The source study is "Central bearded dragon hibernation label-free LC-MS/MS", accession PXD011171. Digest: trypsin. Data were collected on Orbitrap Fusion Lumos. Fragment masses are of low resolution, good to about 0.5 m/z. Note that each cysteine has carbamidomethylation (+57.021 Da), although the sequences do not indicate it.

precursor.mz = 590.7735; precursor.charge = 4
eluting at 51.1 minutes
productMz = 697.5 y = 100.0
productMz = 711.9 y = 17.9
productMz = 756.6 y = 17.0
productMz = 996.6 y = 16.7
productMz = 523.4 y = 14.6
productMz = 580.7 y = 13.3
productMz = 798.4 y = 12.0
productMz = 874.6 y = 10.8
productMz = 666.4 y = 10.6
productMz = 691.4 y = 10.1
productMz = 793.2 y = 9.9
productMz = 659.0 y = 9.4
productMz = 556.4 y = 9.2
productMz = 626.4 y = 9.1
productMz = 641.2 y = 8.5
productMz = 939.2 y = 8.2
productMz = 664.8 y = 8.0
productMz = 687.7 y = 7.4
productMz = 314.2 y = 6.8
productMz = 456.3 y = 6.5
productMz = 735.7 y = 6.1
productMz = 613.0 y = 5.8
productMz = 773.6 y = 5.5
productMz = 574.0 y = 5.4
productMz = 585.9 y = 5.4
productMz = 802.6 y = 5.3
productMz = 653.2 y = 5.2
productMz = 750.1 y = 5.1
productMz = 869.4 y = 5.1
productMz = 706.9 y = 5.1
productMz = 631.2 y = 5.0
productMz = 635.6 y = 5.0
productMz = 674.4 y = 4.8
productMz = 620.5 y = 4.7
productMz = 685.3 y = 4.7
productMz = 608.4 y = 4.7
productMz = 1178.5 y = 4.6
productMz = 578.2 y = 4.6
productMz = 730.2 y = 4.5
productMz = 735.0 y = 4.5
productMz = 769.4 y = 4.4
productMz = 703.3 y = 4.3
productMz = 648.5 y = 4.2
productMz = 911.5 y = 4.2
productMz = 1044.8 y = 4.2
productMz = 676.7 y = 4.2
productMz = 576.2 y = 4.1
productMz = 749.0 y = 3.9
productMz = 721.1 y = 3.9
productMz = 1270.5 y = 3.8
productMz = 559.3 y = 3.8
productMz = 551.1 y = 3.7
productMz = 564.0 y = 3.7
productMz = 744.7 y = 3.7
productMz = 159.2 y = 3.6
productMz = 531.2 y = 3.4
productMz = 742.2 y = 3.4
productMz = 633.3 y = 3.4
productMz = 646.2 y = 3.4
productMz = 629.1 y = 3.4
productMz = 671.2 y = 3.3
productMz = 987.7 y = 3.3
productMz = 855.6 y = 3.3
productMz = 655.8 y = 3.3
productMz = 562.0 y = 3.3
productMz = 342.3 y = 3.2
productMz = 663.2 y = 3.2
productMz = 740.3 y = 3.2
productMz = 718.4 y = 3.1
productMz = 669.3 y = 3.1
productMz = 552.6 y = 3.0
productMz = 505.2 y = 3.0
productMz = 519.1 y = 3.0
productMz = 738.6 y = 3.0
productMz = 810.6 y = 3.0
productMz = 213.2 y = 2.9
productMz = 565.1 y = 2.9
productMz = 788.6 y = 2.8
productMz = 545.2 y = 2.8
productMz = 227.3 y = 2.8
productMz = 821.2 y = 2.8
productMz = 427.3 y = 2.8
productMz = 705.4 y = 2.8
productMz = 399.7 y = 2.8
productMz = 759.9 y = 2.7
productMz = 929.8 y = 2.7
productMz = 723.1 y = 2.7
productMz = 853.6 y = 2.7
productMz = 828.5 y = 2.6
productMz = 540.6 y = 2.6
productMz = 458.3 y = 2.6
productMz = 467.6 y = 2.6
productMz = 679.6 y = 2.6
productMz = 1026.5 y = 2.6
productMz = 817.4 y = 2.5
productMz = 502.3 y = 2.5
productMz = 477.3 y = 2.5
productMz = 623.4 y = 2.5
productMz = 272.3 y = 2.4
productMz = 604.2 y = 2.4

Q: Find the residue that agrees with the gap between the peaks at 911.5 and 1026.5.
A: A residue mass of 115.0, that of aspartate (D), matches the observed gap of 115.0.

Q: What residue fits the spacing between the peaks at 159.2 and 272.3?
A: That is a gap of 113.1, so it matches leucine or isoleucine (L/I) (residue mass 113.1).

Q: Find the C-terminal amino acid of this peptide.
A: Arginine, R.

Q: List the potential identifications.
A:
#1 SAIPDEYSKVDEDLGDYCKR [firm]

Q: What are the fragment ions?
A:
626.4	y4
798.4	y6 +GD
911.5	y7 +L
1026.5	y8 +D
1270.5	y10 +DE
793.2	y13^2 +SKV
874.6	y14^2 +Y
939.2	y15^2 +E
996.6	y16^2 +D
159.2	b2 +SA
272.3	b3 +I
659.0	b12-H2O^2 or y16-H2O^3
691.4	y17-H2O^3 or y17-NH3^3

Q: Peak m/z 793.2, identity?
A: Identity of m/z 793.2: y13^2 - the last 13 residues (SKVDEDLGDYCKR), charge 2+.

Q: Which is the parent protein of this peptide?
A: 2',3'-cyclic-nucleotide 3'-phosphodiesterase (CNP, A0A6J0V362), residues 135 to 154.

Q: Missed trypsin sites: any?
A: Missed after K9 and K19; count 2.

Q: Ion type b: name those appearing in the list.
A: b2 and b3.